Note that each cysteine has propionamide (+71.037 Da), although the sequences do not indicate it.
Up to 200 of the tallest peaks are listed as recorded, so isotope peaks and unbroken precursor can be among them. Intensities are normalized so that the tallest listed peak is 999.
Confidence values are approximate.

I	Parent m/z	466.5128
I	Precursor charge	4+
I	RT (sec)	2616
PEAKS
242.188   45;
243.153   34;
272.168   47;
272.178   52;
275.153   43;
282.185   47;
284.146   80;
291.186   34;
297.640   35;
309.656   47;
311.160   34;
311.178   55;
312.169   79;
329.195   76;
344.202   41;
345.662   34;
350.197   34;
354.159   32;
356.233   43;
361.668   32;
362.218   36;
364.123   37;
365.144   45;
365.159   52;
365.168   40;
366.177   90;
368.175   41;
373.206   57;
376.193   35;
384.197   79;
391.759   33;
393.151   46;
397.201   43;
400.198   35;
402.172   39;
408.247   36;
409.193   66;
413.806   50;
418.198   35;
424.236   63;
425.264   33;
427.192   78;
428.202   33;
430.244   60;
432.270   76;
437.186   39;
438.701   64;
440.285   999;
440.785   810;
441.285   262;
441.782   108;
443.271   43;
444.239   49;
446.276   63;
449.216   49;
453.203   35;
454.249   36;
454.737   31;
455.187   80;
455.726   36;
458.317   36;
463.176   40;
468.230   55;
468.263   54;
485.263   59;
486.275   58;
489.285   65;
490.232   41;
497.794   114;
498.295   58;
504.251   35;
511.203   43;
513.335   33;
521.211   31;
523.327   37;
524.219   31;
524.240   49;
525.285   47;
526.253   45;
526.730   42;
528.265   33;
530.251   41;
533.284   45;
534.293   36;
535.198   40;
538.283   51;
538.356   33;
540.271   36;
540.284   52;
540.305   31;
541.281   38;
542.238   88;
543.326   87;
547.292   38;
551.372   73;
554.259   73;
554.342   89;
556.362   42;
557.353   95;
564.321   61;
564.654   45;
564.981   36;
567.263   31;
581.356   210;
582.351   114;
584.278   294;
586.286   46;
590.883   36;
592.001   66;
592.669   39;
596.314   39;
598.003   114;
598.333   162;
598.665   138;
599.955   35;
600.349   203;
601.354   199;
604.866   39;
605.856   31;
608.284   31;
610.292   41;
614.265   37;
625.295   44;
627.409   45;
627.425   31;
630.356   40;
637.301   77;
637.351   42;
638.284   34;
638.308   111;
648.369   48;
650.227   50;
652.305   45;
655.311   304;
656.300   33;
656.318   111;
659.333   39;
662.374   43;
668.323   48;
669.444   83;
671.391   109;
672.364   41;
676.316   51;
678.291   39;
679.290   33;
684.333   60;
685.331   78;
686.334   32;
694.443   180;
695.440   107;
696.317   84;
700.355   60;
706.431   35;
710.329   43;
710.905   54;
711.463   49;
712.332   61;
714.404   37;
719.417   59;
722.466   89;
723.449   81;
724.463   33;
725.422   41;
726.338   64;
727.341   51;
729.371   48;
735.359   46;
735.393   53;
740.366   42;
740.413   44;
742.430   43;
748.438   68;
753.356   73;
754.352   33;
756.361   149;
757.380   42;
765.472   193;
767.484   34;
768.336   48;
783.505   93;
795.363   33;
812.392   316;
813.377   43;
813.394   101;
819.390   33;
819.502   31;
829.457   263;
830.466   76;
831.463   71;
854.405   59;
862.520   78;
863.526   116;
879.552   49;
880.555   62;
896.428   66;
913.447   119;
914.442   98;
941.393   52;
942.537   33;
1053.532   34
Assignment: ATNRPDTLDPALLRPGR (0.99)
Modifications: none; Elemental formula: C79H135N27O25; Monoisotopic mass: 1862.0122 Da; Precursor mass error: +5.3 ppm; Bond coverage: 12 of 16; Protein match: 26S proteasome regulatory subunit 10B (PSMC6, P62333); Position in protein: 278-294; Observed mass: 1862.022 Da; Peptide ends: one end was not made by the enzyme
Assigned peaks:
440.285 y8 2+
440.785 y8 2+ M+1
655.311 b6
441.285 y8 2+ M+2
581.356 y5-NH3
765.472 y7-NH3
694.443 y6-NH3
598.333 y16 3+ M+1
756.361 b7
598.665 y16 3+ M+2
497.794 y9 2+
598.003 y16 3+
656.318 b6 M+1
695.440 y6-NH3 M+1
554.342 y10 2+
312.169 y3-NH3
862.520 y8-NH3
637.301 b6-H2O
329.195 y3
489.285 y9-NH3 2+
564.321 y15 3+
498.295 y9 2+ M+1
710.905 y13 2+
468.263 y4-NH3
540.284 b5
711.463 y6
879.552 y8
564.654 y15 3+ M+1
662.374 y12 2+
356.233 y6 2+
604.866 y11 2+
243.153 y4 2+
638.284 b6-NH3
391.759 y7 2+

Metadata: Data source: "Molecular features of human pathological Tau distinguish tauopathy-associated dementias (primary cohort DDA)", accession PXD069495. Sample from Homo sapiens. Sample conditions: material: cerebral cortex; clinical group: Alzheimer disease; extract: sarkosyl-insoluble fraction. Digest: trypsin. Mass spectrometer used: timsTOF Pro.